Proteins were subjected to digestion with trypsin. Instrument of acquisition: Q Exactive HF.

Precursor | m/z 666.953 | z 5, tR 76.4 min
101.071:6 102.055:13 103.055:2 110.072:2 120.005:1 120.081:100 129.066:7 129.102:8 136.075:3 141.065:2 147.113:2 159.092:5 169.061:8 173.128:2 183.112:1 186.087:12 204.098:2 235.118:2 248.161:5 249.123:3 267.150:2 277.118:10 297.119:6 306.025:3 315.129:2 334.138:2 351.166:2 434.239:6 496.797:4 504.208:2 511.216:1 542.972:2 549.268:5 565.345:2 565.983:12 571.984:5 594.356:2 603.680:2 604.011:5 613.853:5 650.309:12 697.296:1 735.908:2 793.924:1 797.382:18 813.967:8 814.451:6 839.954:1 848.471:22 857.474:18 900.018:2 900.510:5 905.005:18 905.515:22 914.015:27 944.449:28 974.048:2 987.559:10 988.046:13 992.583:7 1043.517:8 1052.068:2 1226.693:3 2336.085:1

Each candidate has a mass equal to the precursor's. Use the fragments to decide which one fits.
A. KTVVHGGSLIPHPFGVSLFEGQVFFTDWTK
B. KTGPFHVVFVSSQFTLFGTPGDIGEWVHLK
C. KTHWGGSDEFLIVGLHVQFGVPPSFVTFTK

Choice A, KTVVHGGSLIPHPFGVSLFEGQVFFTDWTK.

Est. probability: 0.99
Matched peaks: 120.081 imm F, 944.449 y7, 914.015 b18(2+), 848.471 b17-H2O(2+), 905.515 b18-NH3(2+), 797.382 y6, 857.474 b17(2+), 905.005 b18-H2O(2+), 102.055 imm E, 186.087 GQ internal, 650.309 y5, 987.559 b19(2+), 277.118 FE internal, 129.102 y1-H2O, 813.967 b16(2+), 1043.517 y8, 992.583 b10, 297.119 EGQ-H2O internal, 101.071 imm Q, 434.239 y3, 248.161 y2, 613.853 b12(2+), 571.984 b17(3+), 159.092 imm W, 549.268 y4, 496.797 b10(2+), 249.123 FT internal, 1226.693 b12, 565.345 b5, 235.118 PH internal, 542.972 b16(3+), 110.072 imm H, 315.129 EGQ internal, 147.113 y1, 504.208 TDWT internal, 735.908 b14(2+), 334.138 FEG internal, 1052.068 b20(2+), 511.216 FFTD internal